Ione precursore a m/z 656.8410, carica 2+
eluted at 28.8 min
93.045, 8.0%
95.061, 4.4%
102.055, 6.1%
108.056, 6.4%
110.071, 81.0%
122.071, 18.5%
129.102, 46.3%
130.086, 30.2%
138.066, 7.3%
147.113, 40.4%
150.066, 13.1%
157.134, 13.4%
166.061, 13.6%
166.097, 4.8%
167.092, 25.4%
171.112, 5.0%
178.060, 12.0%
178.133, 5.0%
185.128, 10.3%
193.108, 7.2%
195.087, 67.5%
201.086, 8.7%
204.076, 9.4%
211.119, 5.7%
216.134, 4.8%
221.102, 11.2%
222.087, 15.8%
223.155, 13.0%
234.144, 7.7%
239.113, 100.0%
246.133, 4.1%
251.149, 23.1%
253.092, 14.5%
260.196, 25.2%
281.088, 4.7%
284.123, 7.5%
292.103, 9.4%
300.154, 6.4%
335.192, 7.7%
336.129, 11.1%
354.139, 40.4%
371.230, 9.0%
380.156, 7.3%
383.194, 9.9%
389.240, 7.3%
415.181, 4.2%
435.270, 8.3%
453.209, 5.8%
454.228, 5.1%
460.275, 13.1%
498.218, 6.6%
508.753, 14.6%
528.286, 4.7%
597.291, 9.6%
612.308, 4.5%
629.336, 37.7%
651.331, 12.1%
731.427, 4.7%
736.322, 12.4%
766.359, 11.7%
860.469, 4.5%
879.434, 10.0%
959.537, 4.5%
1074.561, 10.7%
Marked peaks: [(239.113, "b2"), (110.071, "Imm-H"), (129.102, "y1-H2O"), (147.113, "y1"), (354.139, "b3"), (130.086, "y1-NH3"), (260.196, "y2"), (253.092, "HD internal"), (460.275, "y4"), (736.322, "b7-H2O"), (221.102, "b2-H2O"), (336.129, "b3-H2O"), (1074.561, "y10"), (371.230, "y3-H2O"), (201.086, "EA internal"), (389.240, "y3"), (300.154, "VEA internal"), (102.055, "Imm-E"), (453.209, "b4"), (211.119, "a2"), (171.112, "VA internal"), (731.427, "y7"), (959.537, "y9"), (860.469, "y8"), (415.181, "DVEA internal")]
Candidate: THDVEATVAEIK
ID confidence: confident, 99%
Runners-up: n/a
Modifications: none | Theoretical neutral mass: 1311.6670 Da | Bonds covered: 8 of 11 | Species: Priestia megaterium
Looks chimeric with: ALIHLDGTSATSK (2+, m/z 657.36): b2 185.128, y2 234.144, y3 335.192, b4 435.270, y7 651.331, y8 766.359, y9 879.434

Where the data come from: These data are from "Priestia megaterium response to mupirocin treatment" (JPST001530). The sample was obtained from Priestia megaterium NBRC 15308 = ATCC 14581. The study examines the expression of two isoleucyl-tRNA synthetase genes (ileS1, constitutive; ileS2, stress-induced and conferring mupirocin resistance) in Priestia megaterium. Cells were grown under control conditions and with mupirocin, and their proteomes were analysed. The peptides result from digestion with trypsin. The instrument used was Q Exactive.